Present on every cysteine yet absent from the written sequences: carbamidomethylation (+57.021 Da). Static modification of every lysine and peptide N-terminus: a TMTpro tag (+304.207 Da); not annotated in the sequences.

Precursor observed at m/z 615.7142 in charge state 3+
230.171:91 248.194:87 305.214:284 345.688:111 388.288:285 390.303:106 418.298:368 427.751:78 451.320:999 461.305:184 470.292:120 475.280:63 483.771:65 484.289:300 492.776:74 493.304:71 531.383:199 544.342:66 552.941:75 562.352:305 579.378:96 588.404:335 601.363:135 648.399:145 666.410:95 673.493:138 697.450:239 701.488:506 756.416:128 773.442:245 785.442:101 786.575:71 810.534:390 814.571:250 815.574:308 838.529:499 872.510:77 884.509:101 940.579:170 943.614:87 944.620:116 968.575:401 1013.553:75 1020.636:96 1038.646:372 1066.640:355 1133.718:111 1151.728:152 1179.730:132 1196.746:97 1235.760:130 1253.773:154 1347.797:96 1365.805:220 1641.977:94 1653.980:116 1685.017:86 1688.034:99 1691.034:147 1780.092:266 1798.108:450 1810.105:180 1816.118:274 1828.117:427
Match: LIGLLEVLSQK with an aluminium ion in place of three protons (+23.958 Da) (unlocalised) (prob. 90%)
From protein: Filamin-C (FLNC, A0A9F5IMK9); Location: 73-83; Measured neutral mass: 1844.121 Da
What each peak is:
230.171 91 unassigned
248.194 87 unassigned
305.214 284 intact tag
345.688 111 unassigned
388.288 285 unassigned
390.303 106 a1
418.298 368 b1
427.751 78 unassigned
451.320 999 y1
461.305 184 unassigned
470.292 120 unassigned
475.280 63 unassigned
483.771 65 unassigned
484.289 300 unassigned
492.776 74 unassigned
493.304 71 unassigned
531.383 199 b2
544.342 66 unassigned
552.941 75 unassigned
562.352 305 y2-NH3
579.378 96 y2
588.404 335 b3
601.363 135 unassigned
648.399 145 y3-H2O
666.410 95 y3
673.493 138 a4
697.450 239 unassigned
701.488 506 b4
756.416 128 unassigned
773.442 245 unassigned
785.442 101 unassigned
786.575 71 a5
810.534 390 unassigned
814.571 250 b5
815.574 308 unassigned
838.529 499 unassigned
872.510 77 unassigned
884.509 101 unassigned
940.579 170 unassigned
943.614 87 unassigned
944.620 116 unassigned
968.575 401 unassigned
1013.553 75 y6-H2O
1020.636 96 unassigned
1038.646 372 a7
1066.640 355 b7
1133.718 111 unassigned
1151.728 152 a8
1179.730 132 b8
1196.746 97 unassigned
1235.760 130 unassigned
1253.773 154 unassigned
1347.797 96 unassigned
1365.805 220 unassigned
1641.977 94 unassigned
1653.980 116 unassigned
1685.017 86 unassigned
1688.034 99 unassigned
1691.034 147 unassigned
1780.092 266 unassigned
1798.108 450 unassigned
1810.105 180 unassigned
1816.118 274 unassigned
1828.117 427 unassigned

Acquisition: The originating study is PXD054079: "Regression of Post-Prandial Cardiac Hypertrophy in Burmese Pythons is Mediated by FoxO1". The biological source of the sample is Python bivittatus. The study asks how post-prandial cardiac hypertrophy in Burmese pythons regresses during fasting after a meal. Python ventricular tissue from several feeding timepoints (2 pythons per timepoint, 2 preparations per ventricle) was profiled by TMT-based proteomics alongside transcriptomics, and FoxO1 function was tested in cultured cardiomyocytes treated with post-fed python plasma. Protein cleavage by trypsin. These spectra were measured on Q Exactive HF-X. Charge deconvolution was applied to those fragments whose charge was readable.